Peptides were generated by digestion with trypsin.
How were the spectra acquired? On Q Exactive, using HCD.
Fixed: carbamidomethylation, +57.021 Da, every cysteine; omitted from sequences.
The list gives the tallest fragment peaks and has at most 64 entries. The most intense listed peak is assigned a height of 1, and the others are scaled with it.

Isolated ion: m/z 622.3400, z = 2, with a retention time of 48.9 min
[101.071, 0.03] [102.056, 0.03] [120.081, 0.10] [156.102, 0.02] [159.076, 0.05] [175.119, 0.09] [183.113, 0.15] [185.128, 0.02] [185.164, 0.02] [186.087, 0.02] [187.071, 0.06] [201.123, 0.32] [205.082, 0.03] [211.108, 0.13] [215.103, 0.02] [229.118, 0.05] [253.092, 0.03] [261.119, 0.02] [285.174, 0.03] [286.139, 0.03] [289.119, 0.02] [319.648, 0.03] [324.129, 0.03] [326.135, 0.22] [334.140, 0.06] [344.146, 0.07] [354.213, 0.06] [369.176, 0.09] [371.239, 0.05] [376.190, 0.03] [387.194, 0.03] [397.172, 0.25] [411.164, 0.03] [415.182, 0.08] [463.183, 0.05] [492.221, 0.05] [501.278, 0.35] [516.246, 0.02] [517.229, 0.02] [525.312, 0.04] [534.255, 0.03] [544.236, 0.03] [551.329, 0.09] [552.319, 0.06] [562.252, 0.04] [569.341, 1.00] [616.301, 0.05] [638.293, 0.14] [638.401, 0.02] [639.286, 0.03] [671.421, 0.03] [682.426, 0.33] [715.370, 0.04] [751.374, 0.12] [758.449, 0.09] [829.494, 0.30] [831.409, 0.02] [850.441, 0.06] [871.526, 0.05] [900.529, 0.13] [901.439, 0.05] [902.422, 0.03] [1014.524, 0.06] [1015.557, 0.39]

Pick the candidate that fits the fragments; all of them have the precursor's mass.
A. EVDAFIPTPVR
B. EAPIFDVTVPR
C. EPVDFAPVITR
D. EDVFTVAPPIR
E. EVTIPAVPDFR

Final answer: A, EVDAFIPTPVR.

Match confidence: 99%
Marked peaks: y5 (569.341), y9 (1015.557), y6 (682.426), a2 (201.123), y7 (829.494), b4-H2O (397.172), b3-H2O (326.135), b2-H2O (211.108), y8 (900.529), Imm-F (120.081), y1 (175.119), y5-H2O (551.329), b4 (415.182), b3 (344.146), internal DAF (334.140), internal DA (187.071), y3-NH3 (354.213), y5-NH3 (552.319), b2 (229.118), internal DA-CO (159.076), y3 (371.239), b5 (562.252), y5²⁺ (285.174), a5 (534.255), b5-H2O (544.236), a1 (102.056), internal VDA (286.139), internal VD (215.103)